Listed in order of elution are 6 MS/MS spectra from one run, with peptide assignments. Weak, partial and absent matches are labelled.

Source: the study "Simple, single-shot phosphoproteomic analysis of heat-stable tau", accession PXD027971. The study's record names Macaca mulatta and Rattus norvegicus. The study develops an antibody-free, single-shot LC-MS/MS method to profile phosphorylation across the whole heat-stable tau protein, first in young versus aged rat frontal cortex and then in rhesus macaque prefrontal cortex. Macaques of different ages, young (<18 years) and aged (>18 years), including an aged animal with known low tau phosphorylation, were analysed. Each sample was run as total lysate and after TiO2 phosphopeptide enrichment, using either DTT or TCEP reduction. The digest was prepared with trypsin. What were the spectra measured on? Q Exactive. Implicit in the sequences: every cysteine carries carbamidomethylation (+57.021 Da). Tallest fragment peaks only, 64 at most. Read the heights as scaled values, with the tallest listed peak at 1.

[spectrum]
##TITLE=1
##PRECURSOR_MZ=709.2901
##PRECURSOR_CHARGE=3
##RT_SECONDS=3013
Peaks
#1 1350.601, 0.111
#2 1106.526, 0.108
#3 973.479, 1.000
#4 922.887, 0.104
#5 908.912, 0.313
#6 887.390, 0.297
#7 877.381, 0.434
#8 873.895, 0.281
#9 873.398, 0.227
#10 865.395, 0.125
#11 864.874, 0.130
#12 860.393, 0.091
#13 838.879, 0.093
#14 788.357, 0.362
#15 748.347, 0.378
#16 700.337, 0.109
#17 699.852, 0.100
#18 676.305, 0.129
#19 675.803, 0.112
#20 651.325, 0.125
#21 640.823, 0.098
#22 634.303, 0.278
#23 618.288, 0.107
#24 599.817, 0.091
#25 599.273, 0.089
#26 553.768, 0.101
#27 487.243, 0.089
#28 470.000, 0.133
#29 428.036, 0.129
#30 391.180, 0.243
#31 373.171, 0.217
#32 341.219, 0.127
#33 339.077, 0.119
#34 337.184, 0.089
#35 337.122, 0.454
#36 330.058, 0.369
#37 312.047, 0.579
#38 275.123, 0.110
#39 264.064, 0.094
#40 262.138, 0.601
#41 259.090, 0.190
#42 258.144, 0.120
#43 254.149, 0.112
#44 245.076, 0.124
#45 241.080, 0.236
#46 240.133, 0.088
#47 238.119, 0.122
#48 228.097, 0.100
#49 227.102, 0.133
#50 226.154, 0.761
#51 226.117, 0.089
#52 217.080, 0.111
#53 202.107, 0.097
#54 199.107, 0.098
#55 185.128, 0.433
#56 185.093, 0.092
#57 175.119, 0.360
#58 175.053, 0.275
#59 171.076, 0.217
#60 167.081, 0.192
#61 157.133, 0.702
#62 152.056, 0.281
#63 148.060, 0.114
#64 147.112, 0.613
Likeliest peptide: LAS(ph)TGS(ph)VDETKENGSVEDK
Confidence: probable
Alternative assignments: LAST(ph)GS(ph)VDETKENGSVEDK, unlikely
Positional isomers that this scan does not fully resolve.
Peak labels (first sequence): y1 = 147.112 | a2 = 157.133 | b2 = 185.128 | b3-H3PO4 = 254.149 | y2 = 262.138 | y3-H2O = 373.171 | y3 = 391.180 | y10 2+ = 553.768 | y11 2+ = 618.288 | y6 = 634.303 | y12 2+ = 675.803 | y12 2+ isotope = 676.305 | y7 = 748.347 | y15-H3PO4 2+ = 788.357 | y16-H3PO4 2+ = 838.879 | y8 = 877.381 | y10 = 1106.526 | y12 = 1350.601

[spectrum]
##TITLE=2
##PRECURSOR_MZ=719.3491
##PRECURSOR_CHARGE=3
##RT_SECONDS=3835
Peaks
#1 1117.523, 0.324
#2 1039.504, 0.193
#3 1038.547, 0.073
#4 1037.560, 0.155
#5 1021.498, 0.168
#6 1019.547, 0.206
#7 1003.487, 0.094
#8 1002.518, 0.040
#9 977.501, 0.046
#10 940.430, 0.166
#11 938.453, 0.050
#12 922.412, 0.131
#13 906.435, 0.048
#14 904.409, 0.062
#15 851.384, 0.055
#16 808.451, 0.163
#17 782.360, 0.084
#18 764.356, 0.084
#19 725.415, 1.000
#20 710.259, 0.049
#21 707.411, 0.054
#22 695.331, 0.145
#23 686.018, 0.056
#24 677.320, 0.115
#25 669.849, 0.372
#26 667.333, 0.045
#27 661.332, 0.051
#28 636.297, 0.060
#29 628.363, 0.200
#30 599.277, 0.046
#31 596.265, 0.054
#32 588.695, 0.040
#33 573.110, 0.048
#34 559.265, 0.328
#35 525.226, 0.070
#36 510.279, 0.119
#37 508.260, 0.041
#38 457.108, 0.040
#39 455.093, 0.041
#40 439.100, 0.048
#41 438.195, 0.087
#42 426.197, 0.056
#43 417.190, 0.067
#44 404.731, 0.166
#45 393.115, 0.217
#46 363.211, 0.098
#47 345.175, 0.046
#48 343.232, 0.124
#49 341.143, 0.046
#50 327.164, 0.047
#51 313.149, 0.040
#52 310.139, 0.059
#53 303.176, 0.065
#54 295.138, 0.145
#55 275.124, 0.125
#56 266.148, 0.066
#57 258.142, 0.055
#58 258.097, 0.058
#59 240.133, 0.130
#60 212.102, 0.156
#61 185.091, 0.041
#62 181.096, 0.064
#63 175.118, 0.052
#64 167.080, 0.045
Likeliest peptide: EKSPPDQSAVPNT(ph)PPSTPVK
Confidence: probable
Alternative assignments: none
Peak labels: int(SP-H2O) = 167.080 | int(SP) = 185.091 | int(PN) = 212.102 | b2-H2O = 240.133 | b2 = 258.142 | int(PPD) = 310.139 | b3-H2O = 327.164 | int(PDQ) = 341.143 | y3 = 343.232 | b3 = 345.175 | y7 2+ = 363.211 | int(PNT(ph)) = 393.115 | y8-H3PO4 2+ = 404.731 | b8-H2O 2+ = 426.197 | int(PPDQ) = 438.195 | y10-H3PO4 2+ = 510.279 | int(PPDQS) = 525.226 | y10 2+ = 559.265 | int(PPDQSA) = 596.265 | y6 = 628.363 | b6-H2O = 636.297 | y7-H2O = 707.411 | y7 = 725.415 | b7-H2O = 764.356 | b7 = 782.360 | y8-H3PO4 = 808.451 | b8-H2O = 851.384 | y8 = 906.435 | b9 = 940.430 | y10-H3PO4 = 1019.547 | b10-H2O = 1021.498 | b10 = 1039.504 | y10 = 1117.523

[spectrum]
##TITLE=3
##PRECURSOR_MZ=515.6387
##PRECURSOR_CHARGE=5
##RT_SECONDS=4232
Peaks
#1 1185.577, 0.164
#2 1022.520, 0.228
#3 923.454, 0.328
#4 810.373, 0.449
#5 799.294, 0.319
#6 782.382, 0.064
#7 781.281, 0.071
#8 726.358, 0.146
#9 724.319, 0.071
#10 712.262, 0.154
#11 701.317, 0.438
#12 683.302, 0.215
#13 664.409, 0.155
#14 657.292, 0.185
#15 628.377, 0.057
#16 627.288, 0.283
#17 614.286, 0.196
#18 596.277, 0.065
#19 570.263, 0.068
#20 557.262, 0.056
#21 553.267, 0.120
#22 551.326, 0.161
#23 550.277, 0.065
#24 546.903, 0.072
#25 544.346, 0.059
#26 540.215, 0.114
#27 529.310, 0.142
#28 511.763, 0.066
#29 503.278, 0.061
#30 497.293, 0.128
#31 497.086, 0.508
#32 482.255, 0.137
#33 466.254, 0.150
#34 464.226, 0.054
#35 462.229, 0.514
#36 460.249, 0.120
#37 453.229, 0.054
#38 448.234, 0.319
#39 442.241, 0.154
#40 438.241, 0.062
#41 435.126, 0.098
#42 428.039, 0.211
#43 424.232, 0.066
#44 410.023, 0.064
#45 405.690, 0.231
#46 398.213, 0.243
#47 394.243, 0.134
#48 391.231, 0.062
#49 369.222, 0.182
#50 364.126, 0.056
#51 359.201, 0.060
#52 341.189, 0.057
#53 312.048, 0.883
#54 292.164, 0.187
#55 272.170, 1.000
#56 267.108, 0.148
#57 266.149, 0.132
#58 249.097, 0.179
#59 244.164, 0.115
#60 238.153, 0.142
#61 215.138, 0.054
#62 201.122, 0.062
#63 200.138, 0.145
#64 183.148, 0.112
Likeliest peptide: AKTDHGAEIVYKS(ph)PVVSGDTS(ph)PR
Confidence: likely
Alternative assignments: AKTDHGAEIVYKS(ph)PVVSGDT(ph)SPR, unlikely
Positional isomers that this scan does not fully resolve.
Peak labels (first sequence): b2 = 200.138 | y2 = 272.170 | int(YK) = 292.164 | y3-H3PO4 = 341.189 | int(S(ph)PV) = 364.126 | int(VYK) = 391.231 | b8 2+ = 405.690 | y4-H3PO4 = 442.241 | b9-H2O 2+ = 453.229 | b9 2+ = 462.229 | b10 2+ = 511.763 | y4 = 540.215 | b5 = 553.267 | y5-H3PO4 = 557.262 | y6-H3PO4 = 614.286 | y7-H3PO4 = 701.317 | y6 = 712.262 | y7-H2O = 781.281 | y7 = 799.294 | b8 = 810.373 | b9 = 923.454 | b10 = 1022.520 | b11 = 1185.577

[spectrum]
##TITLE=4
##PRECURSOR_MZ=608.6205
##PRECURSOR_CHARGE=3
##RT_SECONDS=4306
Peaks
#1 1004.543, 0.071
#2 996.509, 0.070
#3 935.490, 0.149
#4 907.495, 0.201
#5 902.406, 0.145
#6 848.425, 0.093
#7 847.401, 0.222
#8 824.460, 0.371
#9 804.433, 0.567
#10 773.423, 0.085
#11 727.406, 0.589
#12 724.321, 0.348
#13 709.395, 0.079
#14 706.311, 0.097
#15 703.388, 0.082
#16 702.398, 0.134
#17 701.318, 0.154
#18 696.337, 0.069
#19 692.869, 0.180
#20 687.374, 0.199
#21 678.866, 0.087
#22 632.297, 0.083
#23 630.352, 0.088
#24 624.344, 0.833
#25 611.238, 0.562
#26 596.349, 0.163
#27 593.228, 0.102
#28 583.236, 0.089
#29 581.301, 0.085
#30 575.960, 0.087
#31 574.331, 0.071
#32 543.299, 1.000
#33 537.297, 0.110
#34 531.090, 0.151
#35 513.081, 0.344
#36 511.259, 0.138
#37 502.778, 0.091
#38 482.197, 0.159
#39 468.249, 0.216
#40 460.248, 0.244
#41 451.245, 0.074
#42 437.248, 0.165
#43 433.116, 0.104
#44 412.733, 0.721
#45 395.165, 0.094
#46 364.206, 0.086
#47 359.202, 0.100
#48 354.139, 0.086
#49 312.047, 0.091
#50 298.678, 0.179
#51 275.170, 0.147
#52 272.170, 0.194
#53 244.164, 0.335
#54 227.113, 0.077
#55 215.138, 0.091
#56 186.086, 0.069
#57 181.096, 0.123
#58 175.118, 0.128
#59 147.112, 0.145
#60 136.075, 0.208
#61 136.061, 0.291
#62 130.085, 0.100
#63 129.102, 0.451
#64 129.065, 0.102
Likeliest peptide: SRTPS(ph)LPT(ph)PPTREPK
Confidence: likely
Alternative assignments: SRT(ph)PSLPT(ph)PPTREPK, unlikely; S(ph)RTPSLPT(ph)PPTREPK, unlikely
Positional isomers that this scan does not fully resolve.
Peak labels (first sequence): y1-H2O = 129.102 | y1-NH3 = 130.085 | y1 = 147.112 | b2-NH3 = 227.113 | y2 = 244.164 | y6 2+ = 364.206 | y7 2+ = 412.733 | y9-H3PO4 2+ = 502.778 | b5-H3PO4 = 511.259 | prec-H3PO4 3+ = 575.960 | int(PPTRE) = 581.301 | b6-H3PO4 = 624.344 | y5 = 630.352 | y6-H2O = 709.395 | y6 = 727.406 | y7 = 824.460 | b8-H3PO4 = 902.406 | y8-H3PO4 = 907.495 | y9-H3PO4 = 1004.543

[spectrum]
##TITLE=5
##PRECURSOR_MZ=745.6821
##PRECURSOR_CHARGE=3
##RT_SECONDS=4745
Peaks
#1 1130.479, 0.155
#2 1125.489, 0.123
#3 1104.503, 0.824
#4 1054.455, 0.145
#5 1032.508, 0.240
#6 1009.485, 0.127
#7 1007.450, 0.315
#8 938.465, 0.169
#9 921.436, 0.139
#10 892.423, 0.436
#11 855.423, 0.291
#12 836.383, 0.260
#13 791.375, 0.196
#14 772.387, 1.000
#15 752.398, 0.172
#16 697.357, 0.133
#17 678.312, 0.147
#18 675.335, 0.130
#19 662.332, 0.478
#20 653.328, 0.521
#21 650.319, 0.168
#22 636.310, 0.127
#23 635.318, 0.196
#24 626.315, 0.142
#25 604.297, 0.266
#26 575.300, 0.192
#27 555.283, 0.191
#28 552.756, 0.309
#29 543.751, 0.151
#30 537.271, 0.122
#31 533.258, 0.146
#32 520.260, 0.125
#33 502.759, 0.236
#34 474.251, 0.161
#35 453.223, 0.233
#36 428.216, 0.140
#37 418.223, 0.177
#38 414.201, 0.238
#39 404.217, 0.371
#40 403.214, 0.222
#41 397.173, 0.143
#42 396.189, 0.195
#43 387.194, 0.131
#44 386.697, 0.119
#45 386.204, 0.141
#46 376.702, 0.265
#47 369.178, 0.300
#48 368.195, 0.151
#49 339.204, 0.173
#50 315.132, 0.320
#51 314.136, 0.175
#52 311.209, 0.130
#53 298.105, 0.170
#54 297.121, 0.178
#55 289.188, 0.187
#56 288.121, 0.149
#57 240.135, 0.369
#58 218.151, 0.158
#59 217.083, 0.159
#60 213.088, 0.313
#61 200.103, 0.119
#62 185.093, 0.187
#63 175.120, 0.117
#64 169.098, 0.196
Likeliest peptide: QADVPAAVTDAAATT(ph)PAAEDAAK
Confidence: probable
Alternative assignments: none
Peak labels: b2 = 200.103 | y2 = 218.151 | int(PAA) = 240.135 | int(TDA) = 288.121 | y3 = 289.188 | b3-H2O = 297.121 | b3-NH3 = 298.105 | b3 = 315.132 | int(VPAA) = 339.204 | int(PAAE) = 369.178 | y4-H2O = 386.204 | y8 2+ = 386.697 | y4-NH3 = 387.194 | b4-H2O = 396.189 | b4-NH3 = 397.173 | y4 = 404.217 | b4 = 414.201 | y9-H3PO4 2+ = 428.216 | y5 = 533.258 | int(PAAVTD) = 555.283 | y6 = 604.297 | b7-H2O = 635.318 | b7 = 653.328 | y7 = 675.335 | b8 = 752.398 | y8 = 772.387 | y9-H3PO4 = 855.423 | y10 = 1054.455 | y11 = 1125.489

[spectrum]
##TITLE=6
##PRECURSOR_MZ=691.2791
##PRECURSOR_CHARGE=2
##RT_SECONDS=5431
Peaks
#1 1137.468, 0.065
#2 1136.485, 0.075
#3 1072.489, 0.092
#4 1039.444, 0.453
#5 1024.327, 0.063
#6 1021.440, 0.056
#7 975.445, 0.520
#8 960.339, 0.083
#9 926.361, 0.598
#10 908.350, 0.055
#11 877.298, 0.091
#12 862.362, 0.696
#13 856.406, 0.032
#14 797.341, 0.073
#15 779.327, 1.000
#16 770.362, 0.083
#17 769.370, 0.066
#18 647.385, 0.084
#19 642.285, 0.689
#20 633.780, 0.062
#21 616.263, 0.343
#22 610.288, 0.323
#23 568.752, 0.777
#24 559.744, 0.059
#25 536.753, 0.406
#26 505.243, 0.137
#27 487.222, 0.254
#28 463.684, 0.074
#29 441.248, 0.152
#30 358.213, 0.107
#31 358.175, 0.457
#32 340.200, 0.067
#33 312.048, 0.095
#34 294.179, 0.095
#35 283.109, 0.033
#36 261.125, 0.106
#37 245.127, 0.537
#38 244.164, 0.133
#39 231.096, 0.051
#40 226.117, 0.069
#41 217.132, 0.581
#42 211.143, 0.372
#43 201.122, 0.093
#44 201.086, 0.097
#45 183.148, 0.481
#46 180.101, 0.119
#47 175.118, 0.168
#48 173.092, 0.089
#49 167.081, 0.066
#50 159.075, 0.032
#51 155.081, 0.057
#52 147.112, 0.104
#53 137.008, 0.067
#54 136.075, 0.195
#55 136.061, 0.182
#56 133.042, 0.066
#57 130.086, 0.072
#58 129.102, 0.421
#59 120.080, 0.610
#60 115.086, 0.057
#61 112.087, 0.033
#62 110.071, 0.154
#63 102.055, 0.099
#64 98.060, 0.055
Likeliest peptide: FPLM(ox)YEENS(ph)R
Confidence: confident
Alternative assignments: none
Peak labels: immonium E = 102.055 | immonium R-NH3 = 112.087 | immonium F = 120.080 | immonium Y = 136.075 | y1 = 175.118 | int(PL-CO) = 183.148 | int(PL) = 211.143 | a2 = 217.132 | b2 = 245.127 | int(LM(ox)) = 261.125 | b3-H2O = 340.200 | y3-H3PO4 = 358.175 | b3 = 358.213 | b4-CH4SO = 441.248 | y7-H3PO4 2+ = 463.684 | y4-H3PO4 = 487.222 | b4 = 505.243 | y9-H3PO4 2+ = 568.752 | y5-H3PO4 = 616.263 | prec-H3PO4 2+ = 642.285 | y6-H3PO4 = 779.327 | b6 = 797.341 | y6 = 877.298 | y7-H3PO4 = 926.361 | y7-CH4SO = 960.339 | y7 = 1024.327 | y8-H3PO4 = 1039.444 | y9-H3PO4 = 1136.485